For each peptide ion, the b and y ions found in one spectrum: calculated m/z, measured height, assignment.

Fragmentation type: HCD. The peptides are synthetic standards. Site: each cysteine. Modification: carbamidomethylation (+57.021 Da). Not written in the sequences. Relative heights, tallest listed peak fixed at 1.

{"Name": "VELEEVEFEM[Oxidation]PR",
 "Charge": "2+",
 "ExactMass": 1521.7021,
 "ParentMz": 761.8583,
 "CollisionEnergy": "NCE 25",
 "msms": [[175.12,0.01,"y1+"],[229.12,0.79,"b2+"],[272.17,0.26,"y2+"],[342.20,0.28,"b3+"],[419.21,0.24,"y3+"],[462.22,0.01,"y7++"],[471.24,0.26,"b4+"],[526.74,0.01,"y8++"],[548.25,0.27,"y4+"],[591.26,0.02,"y9++"],[600.29,0.33,"b5+"],[647.80,0.21,"y10++"],[695.32,0.53,"y5+"],[699.36,0.16,"b6+"],[712.32,0.03,"y11++"],[824.36,1.00,"y6+"],[828.40,0.10,"b7+"],[923.43,0.60,"y7+"],[975.47,0.04,"b8+"],[1052.47,0.57,"y8+"],[1104.51,0.03,"b9+"],[1181.51,0.44,"y9+"],[1251.54,0.03,"b10+"],[1294.60,0.31,"y10+"],[1423.64,0.03,"y11+"]]}

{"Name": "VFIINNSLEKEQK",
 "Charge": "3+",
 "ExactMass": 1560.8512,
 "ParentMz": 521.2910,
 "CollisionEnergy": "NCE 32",
 "msms": [[147.11,0.41,"y1+"],[247.14,0.73,"b2+"],[275.17,0.15,"y2+"],[404.21,0.11,"y3+"],[488.26,0.11,"y8++"],[532.31,0.13,"y4+"],[545.28,0.75,"y9++"],[601.82,1.00,"y10++"],[658.36,0.94,"y11++"],[661.35,0.21,"y5+"],[731.90,0.39,"y12++"],[774.44,0.17,"y6+"],[861.47,0.28,"y7+"],[975.51,0.26,"y8+"],[1089.55,0.60,"y9+"],[1202.64,0.18,"y10+"]]}

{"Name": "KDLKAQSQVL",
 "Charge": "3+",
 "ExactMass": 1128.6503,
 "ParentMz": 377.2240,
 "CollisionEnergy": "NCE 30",
 "msms": [[132.10,1.00,"y1+"],[231.17,0.04,"y2+"],[244.13,0.17,"b2+"],[342.71,0.04,"b6++"],[357.21,0.30,"b3+"],[386.22,0.36,"b7++"],[450.25,0.17,"b8++"],[485.31,0.12,"b4+"],[499.79,0.01,"b9++"],[556.35,0.07,"b5+"],[684.40,0.12,"b6+"],[771.44,0.11,"b7+"],[899.49,0.15,"b8+"]]}

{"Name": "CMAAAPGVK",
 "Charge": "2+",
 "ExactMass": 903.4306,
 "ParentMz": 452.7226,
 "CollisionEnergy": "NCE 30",
 "msms": [[147.11,0.12,"y1+"],[246.18,0.03,"y2+"],[292.08,0.22,"b2+"],[303.20,0.03,"y3+"],[307.19,0.01,"y7++"],[363.12,0.18,"b3+"],[400.26,0.71,"y4+"],[434.15,0.03,"b4+"],[471.29,0.20,"y5+"],[505.19,0.01,"b5+"],[542.33,0.29,"y6+"],[613.37,1.00,"y7+"],[659.26,0.01,"b7+"],[744.41,0.15,"y8+"]]}

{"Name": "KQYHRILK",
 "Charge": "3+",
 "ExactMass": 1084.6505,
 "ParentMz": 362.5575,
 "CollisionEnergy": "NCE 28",
 "msms": [[147.11,0.73,"y1+"],[260.20,0.36,"y2+"],[333.72,0.49,"y5++"],[415.26,0.50,"y6++"],[470.28,1.00,"b7++"],[479.29,0.80,"y7++"],[529.38,0.31,"y4+"],[666.44,0.61,"y5+"]]}

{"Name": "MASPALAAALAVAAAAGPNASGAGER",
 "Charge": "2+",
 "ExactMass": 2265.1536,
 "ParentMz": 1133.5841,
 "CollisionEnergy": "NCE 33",
 "msms": [[175.12,0.19,"y1+"],[458.21,0.05,"b5+"],[571.29,0.15,"b6+"],[576.27,0.12,"y6+"],[642.33,0.17,"b7+"],[685.34,0.06,"y16++"],[713.37,0.19,"b8+"],[784.40,0.17,"b9+"],[858.41,0.36,"y9+"],[897.49,0.18,"b10+"],[915.43,0.99,"y10+"],[968.52,0.17,"b11+"],[986.47,0.69,"y11+"],[1057.50,0.53,"y12+"],[1067.59,0.09,"b12+"],[1128.54,0.82,"y13+"],[1199.58,1.00,"y14+"],[1298.64,0.66,"y15+"],[1369.68,0.81,"y16+"],[1482.77,0.42,"y17+"],[1553.80,0.33,"y18+"],[1624.84,0.27,"y19+"],[1695.88,0.30,"y20+"]]}

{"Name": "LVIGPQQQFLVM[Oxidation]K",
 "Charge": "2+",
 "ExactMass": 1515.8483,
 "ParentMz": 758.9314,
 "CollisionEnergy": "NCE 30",
 "msms": [[147.11,0.61,"y1+"],[213.16,1.00,"b2+"],[294.15,0.44,"y2+"],[383.27,0.09,"b4+"],[393.22,0.23,"y3+"],[506.30,0.16,"y4+"],[567.80,0.84,"y9++"],[596.31,0.64,"y10++"],[652.86,0.72,"y11++"],[653.37,0.61,"y5+"],[702.39,0.13,"y12++"],[781.43,0.28,"y6+"],[909.49,0.18,"y7+"],[1134.60,0.30,"y9+"],[1191.62,0.52,"y10+"],[1304.70,0.21,"y11+"]]}